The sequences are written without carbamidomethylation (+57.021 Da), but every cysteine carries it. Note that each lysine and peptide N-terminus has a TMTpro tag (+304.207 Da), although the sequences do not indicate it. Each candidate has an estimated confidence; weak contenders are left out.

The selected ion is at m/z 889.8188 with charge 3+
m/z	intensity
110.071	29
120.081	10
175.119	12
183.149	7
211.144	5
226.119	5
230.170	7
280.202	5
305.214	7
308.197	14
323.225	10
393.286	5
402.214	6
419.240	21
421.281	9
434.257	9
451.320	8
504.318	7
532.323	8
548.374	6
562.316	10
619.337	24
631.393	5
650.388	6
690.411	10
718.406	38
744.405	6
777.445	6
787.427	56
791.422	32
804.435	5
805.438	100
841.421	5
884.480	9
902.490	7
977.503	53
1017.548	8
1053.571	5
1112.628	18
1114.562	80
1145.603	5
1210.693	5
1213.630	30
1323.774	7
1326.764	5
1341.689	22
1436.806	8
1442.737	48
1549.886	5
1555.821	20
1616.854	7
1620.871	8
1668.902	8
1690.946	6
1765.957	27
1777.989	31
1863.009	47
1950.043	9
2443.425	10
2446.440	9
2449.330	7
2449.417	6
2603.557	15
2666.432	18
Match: EGAGVSPPLITQVHWCVLPFR, 99%
Formula: C117[13C]7H192N30[15N]2O31S | Monoisotopic mass: 2666.4328 Da | Explained intensity: 80% | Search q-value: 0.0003 | Source protein: WD repeat domain 54 (Wdr54, D3ZX63) | Position in protein: 63-83 | Taxon: Rattus norvegicus | Measured neutral mass: 2666.435 Da | Order not fixed by the main ion series: G2-A3, P19-F20
Explained peaks:
175.119 → y1
419.240 → y3
532.323 → y4
631.393 → y5
791.422 → y6
977.503 → y7
1114.562 → y8
1213.630 → y9
1341.689 → y10
1442.737 → y11
1555.821 → y12
1668.902 → y13
1765.957 → y14
1863.009 → y15
1950.043 → y16
1053.571 → y18 2+
434.257 → b1
562.316 → b3
619.337 → b4
718.406 → b5
805.438 → b6
902.490 → b7
1112.628 → b9
1326.764 → b11
1690.946 → b14
402.214 → y3-NH3
787.427 → b6-H2O
884.480 → b7-H2O
1436.806 → b12-H2O
690.411 → a5
777.445 → a6
183.149 → internal-PL-CO
211.144 → internal-PL
308.197 → internal-PPL
421.281 → internal-PPLI
650.388 → internal-PPLITQ
110.071 → immonium H
120.081 → immonium F
305.214 → intact tag

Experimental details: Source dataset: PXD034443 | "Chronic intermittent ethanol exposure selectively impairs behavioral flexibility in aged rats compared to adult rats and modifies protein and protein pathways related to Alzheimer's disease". organism=Rattus norvegicus. Conditions of this sample: material: hippocampus; time: aged (70 weeks old at start); tmt mix: ethanol gavage and water gavage rats; fraction: 15. Enzymatic digestion was performed using trypsin. Run on Q Exactive HF.